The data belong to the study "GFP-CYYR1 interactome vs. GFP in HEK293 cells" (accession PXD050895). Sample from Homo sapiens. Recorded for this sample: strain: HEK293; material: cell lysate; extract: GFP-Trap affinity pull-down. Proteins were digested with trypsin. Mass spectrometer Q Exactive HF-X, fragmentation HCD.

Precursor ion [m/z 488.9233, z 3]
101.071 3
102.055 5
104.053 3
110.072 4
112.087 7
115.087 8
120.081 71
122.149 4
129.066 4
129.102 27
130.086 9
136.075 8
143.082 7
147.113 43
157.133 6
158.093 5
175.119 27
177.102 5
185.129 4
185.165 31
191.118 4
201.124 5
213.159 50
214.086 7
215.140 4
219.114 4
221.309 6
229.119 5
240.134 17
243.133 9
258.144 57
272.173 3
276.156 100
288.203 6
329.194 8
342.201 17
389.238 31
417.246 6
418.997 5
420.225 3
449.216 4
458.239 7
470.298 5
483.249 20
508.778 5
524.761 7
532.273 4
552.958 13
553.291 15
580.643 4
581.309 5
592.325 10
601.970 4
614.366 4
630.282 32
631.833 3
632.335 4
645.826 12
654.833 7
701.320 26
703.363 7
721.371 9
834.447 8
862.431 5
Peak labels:
101.071  imm Q
102.055  imm E
112.087  imm R-NH3
136.075  imm Y
158.093  y1-NH3
175.119  y1
417.246  y3
449.216  b3
458.239  b7-H2O^2
483.249  precursor-NH3^3
508.778  y8^2
524.761  b8^2
532.273  y4
581.309  b9^2
645.826  b10^2
654.833  y10^2
Best candidate: RYESQLRDLER
Est. probability: 90%
Monoisotopic mass: 1463.7481 Da
Precursor mass error: -0.0 ppm
Source protein: Prefoldin subunit 6 (PFDN6, O15212)
Species: Homo sapiens
Observed mass: 1463.748 Da